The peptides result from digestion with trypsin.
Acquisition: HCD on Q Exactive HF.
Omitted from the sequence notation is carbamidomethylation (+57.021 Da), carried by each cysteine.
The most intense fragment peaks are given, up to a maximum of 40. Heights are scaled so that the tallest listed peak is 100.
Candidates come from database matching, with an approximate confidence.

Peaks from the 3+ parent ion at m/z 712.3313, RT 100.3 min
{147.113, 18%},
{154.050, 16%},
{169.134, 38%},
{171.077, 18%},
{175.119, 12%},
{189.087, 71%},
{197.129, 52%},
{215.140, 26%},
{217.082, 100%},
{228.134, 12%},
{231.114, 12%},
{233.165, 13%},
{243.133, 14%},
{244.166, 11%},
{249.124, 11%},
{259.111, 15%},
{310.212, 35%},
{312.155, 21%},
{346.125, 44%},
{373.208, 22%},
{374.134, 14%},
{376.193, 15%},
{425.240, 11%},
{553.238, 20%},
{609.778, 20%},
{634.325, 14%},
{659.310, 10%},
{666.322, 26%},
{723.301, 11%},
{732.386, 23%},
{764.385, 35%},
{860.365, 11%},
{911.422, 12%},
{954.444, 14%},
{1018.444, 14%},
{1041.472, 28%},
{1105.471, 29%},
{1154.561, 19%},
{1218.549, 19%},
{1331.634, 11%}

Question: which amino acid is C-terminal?
Residue: arginine (R).

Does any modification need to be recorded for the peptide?
Yes, record oxidation on M15.

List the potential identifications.
1) SEEFDPVLLSGTHAM[+15.9949]EGSGR 99%

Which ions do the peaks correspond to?
169.134 internal PV-CO, 175.119 y1+, 189.087 a2+, 197.129 internal PV, 217.082 b2+, 310.212 internal PVL, 312.155 internal DPV, 346.125 b3+, 376.193 y4+, 425.240 internal DPVL, 553.238 y11++, 609.778 y12++, 634.325 y13-CH4SO++, 659.310 y7-CH4SO+, 666.322 y13++, 723.301 y7+, 732.386 y15-CH4SO++, 764.385 y15++, 860.365 y8+, 954.444 y10-CH4SO+, 1018.444 y10+, 1041.472 y11-CH4SO+, 1105.471 y11+, 1154.561 y12-CH4SO+, 1218.549 y12+, 1331.634 y13+

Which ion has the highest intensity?
The ion b2+ accounts for m/z 217.082: the first 2 residues (SE), charge 1+.